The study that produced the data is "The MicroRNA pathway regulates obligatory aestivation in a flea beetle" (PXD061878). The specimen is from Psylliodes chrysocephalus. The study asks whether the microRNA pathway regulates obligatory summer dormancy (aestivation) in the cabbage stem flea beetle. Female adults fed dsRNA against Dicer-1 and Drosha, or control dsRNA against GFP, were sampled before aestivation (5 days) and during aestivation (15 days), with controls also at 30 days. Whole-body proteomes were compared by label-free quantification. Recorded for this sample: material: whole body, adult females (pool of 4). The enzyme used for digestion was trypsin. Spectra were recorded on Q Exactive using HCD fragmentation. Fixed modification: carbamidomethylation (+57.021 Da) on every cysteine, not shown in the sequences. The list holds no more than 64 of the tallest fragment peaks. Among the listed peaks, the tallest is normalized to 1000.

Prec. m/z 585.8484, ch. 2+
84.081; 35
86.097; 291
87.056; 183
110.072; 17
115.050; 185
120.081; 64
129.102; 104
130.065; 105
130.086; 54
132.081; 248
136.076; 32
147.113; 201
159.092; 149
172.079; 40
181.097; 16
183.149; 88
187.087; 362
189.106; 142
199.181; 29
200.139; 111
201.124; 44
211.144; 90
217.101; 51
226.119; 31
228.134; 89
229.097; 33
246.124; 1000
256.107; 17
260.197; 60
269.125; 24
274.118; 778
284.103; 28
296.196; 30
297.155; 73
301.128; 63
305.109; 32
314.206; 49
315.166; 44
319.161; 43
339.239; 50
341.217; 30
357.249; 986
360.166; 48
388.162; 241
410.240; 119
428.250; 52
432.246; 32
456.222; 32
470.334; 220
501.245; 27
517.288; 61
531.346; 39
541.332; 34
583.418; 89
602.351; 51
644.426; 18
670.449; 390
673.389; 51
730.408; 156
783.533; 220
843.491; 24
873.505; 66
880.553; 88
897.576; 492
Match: SWNLSILPLK
P(correct): 99%
Other possibilities: nothing close
Modified residues: none
Chemical formula: C56H91N13O14
Monoisotopic mass: 1169.6808 Da
Error: +1.2 ppm
Explained intensity: 75%
Backbone bonds with an ion: 8 of 9
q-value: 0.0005
Protein's organism: Psylliodes chrysocephalus
Precursor neutral mass: 1169.682 Da
Order not fixed by the main ion series: S1-W2
Matched peaks:
84.081; 35 (immonium K-NH3)
86.097; 291 (immonium L/I)
87.056; 183 (immonium N)
110.072; 17 (?)
115.050; 185 (?)
120.081; 64 (?)
129.102; 104 (y1-H2O)
130.065; 105 (?)
130.086; 54 (y1-NH3)
132.081; 248 (?)
136.076; 32 (?)
147.113; 201 (y1)
159.092; 149 (immonium W)
172.079; 40 (?)
181.097; 16 (?)
183.149; 88 (int LP-CO)
187.087; 362 (?)
189.106; 142 (?)
199.181; 29 (?)
200.139; 111 (int NL-CO)
201.124; 44 (int LS)
211.144; 90 (int LP)
217.101; 51 (?)
226.119; 31 (?)
228.134; 89 (int NL)
229.097; 33 (?)
246.124; 1000 (a2)
256.107; 17 (b2-H2O)
260.197; 60 (y2)
269.125; 24 (?)
274.118; 778 (b2)
284.103; 28 (?)
296.196; 30 (int LSI-H2O)
297.155; 73 (int NLS-H2O)
301.128; 63 (int WN)
305.109; 32 (?)
314.206; 49 (int LSI)
315.166; 44 (int NLS)
319.161; 43 (?)
339.239; 50 (y3-H2O)
341.217; 30 (?)
357.249; 986 (y3)
360.166; 48 (a3)
388.162; 241 (b3)
410.240; 119 (?)
428.250; 52 (int NLSI)
432.246; 32 (?)
456.222; 32 (?)
470.334; 220 (y4)
501.245; 27 (b4)
517.288; 61 (?)
531.346; 39 (?)
541.332; 34 (?)
583.418; 89 (y5)
602.351; 51 (?)
644.426; 18 (?)
670.449; 390 (y6)
673.389; 51 (?)
730.408; 156 (?)
783.533; 220 (y7)
843.491; 24 (?)
873.505; 66 (?)
880.553; 88 (y8-NH3)
897.576; 492 (y8)